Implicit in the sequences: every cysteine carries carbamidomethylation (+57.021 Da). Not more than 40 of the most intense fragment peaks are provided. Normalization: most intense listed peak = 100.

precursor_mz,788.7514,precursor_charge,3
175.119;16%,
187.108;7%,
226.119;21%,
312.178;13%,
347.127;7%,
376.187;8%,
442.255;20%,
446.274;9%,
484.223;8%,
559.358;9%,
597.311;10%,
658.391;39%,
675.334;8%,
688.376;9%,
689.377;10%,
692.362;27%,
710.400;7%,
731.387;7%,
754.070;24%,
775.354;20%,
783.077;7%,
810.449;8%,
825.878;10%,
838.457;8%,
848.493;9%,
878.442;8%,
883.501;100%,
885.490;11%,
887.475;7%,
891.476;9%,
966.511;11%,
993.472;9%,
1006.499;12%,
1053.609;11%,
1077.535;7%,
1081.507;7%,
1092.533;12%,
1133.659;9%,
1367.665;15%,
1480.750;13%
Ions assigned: 226.119 -> b2-NH3, 175.119 -> y1, 312.178 -> y2, 966.511 -> y8, 597.311 -> y5, 838.457 -> y7, 484.223 -> y4, 710.400 -> y6, 731.387 -> y13-H2O++, 783.077 -> p-NH3+++
ID: KNTAGQDVALTAEVQQLLGDHR
Match probability: 90%
Molecular formula: C99H166N32O35; Calculated monoisotopic mass: 2363.2193 Da; Mass error: +5.5 ppm; Share of listed intensity explained: 19%; Bond coverage: 7 of 21; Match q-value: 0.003; Observed mass: 2363.232 Da

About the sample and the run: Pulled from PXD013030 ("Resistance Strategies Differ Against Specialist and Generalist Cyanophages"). Experimental condition: organism: Synechococcus; treatment: cyanophage infection. Digested with trypsin. Data were collected with HCD fragmentation on Q Exactive.